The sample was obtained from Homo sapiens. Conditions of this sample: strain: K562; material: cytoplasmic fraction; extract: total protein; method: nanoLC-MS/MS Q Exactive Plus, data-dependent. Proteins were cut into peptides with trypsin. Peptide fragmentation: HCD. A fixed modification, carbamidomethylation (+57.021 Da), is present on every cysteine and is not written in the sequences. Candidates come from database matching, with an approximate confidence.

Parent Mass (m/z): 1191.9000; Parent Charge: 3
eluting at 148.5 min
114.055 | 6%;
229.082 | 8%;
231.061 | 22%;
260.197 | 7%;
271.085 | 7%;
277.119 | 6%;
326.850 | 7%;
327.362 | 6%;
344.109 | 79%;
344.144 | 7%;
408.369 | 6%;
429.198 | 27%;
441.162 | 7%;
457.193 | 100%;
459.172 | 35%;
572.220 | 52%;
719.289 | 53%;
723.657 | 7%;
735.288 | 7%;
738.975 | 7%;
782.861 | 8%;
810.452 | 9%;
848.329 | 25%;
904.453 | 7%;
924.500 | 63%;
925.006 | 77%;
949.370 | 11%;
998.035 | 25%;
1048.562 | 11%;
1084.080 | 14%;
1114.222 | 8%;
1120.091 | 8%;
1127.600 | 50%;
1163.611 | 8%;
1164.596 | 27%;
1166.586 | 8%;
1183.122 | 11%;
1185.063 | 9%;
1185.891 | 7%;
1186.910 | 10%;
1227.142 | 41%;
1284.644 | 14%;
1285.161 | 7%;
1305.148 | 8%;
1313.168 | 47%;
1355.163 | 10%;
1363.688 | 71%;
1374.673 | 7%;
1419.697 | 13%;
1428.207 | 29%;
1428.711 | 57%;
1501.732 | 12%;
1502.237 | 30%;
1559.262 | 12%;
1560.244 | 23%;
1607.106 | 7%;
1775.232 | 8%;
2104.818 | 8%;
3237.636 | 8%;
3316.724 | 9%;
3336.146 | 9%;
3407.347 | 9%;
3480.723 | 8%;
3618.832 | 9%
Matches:
#1 (ac)-ADDLDFETGDAGASATFPMQCSALRKNGFVVLK: 99%
PTMs: acetylation on the N-terminus; Intensity explained: 79%; Bonds covered: 17 of 32; Neutral mass: 3572.678 Da; Order taken from the database: A11-A13, P18-M19, Q20-V31, L32-K33
Peak annotations:
260.197 y2
810.452 y14++
924.500 y16++
998.035 y17++
1048.562 y18++
1084.080 y19++
1127.600 y20++
1227.142 y23++
1284.644 y24++
1313.168 y25++
1363.688 y26++
1428.207 y27++
1501.732 y28++
1559.262 y29++
114.055 b1
229.082 b2
344.109 b3
457.193 b4
572.220 b5
719.289 b6
848.329 b7
949.370 b8
1183.122 y22-NH3++
1419.697 y27-NH3++
429.198 a4
1185.891 precursor-H2O+++
231.061 int(DD)
277.119 int(FE)
344.144 int(DDL)
459.172 int(DDLD)
925.006 y16++ M+1
1428.711 y27++ M+1
1502.237 y28++ M+1